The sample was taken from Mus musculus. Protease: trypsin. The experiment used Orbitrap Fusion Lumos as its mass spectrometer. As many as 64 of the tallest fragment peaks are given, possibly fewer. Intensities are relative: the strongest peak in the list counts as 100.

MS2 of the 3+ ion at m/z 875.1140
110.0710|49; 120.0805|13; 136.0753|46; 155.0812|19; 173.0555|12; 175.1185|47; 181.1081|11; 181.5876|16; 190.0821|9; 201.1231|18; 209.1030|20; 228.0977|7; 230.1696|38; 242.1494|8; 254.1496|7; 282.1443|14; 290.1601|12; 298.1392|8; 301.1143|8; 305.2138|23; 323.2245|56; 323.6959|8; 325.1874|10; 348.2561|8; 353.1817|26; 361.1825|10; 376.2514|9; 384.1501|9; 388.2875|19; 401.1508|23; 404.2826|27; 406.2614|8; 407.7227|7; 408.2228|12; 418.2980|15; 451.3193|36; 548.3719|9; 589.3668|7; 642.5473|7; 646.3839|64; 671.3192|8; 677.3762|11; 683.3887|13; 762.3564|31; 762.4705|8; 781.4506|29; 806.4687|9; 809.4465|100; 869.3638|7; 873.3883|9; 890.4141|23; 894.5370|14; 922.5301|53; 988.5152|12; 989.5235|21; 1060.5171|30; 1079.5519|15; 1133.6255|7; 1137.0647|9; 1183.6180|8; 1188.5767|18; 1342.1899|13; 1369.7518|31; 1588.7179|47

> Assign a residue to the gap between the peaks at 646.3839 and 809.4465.
Gap: 163.0626 | Match: tyrosine (Y) | Residue mass: 163.0633

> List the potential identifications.
[TMTpro]-VGQGYIIPGMDQGLQGAC[Carbamidomethyl]IGER
P(correct): 99%
Alternative assignments: none found

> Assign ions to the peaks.
136.08 [Y immonium]; 175.12 [y1]; 301.11 [int. DQG]; 305.21 [tag ion]; 361.18 [y3]; 401.15 [int. PGMD]; 404.28 [b1]; 589.37 [b3]; 646.38 [b4]; 762.36 [y7]; 781.45 [a5]; 809.45 [b5]; 873.39 [y8-NH3]; 890.41 [y8]; 894.54 [a6]; 922.53 [b6]; 1060.52 [y10]; 1188.58 [y11]; 1588.72 [y15]

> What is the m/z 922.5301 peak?
For m/z 922.5301, the assignment is b6: the first 6 residues (VGQGYI), charge 1+.

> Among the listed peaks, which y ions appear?
y1, y3, y7, y8, y10, y11 and y15.

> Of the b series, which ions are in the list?
b1, b3, b4, b5 and b6.

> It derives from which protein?
Peptidyl-prolyl cis-trans isomerase FKBP10 (Fkbp10, Q61576), residues 316 to 337.